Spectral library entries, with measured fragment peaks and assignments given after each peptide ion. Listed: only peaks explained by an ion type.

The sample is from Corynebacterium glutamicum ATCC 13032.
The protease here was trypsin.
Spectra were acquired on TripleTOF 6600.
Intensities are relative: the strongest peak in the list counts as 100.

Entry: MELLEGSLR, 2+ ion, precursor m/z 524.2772
175.120	28	y1
199.181	23	internal LL-CO
227.178	11	internal LL
233.098	100	a2
261.094	81	b2
288.201	10	y2
358.214	8	y3-NH3
415.232	8	y4-NH3
432.260	50	y4
543.286	9	y5-H2O
544.270	16	y5-NH3
561.300	52	y5
657.365	8	y6-NH3
674.385	81	y6
787.469	81	y7
916.504	10	y8
Estimated probability: 99%

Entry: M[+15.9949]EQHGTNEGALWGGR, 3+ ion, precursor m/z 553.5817
102.055	34	imm. E
159.092	100	imm. W
289.158	22	y3
423.215	17	y8++
475.244	74	y4
588.325	41	y5
659.373	43	y6
700.267	16	b6
716.382	41	y7
1000.384	12	b9
Estimated probability: 98%

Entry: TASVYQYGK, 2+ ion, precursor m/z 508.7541
101.070	39	imm. Q
129.102	28	y1-H2O
136.075	78	imm. Y
145.097	100	a2
173.093	63	b2
204.132	22	y2
367.199	82	y3
477.244	17	y4-H2O
478.235	33	y4-NH3
658.328	27	y5
Estimated probability: 98%

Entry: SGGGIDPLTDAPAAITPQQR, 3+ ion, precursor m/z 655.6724
141.103	18	internal AP-CO
145.063	9	b2
169.098	27	internal AP
175.119	22	y1
197.129	15	internal LT-H2O
211.145	11	internal PL
215.141	17	internal LT
226.118	18	internal PQ
240.136	23	internal APA
259.102	29	b4
286.150	24	y2-NH3
327.168	10	internal TPQ
354.178	15	b5-H2O
372.188	14	b5
385.172	10	internal TDAP
427.217	16	internal DPLT
431.236	13	y3
469.205	29	b6-H2O
487.212	20	b6
498.253	16	internal PLTDA
511.262	32	y4-NH3
528.285	100	y4
629.338	73	y5
697.348	14	b8
742.417	50	y6
813.459	41	y7
884.493	41	y8
913.426	14	b10
964.525	9	y9-NH3
981.547	70	y9
984.463	21	b11
1052.575	19	y10
Estimated probability: 99%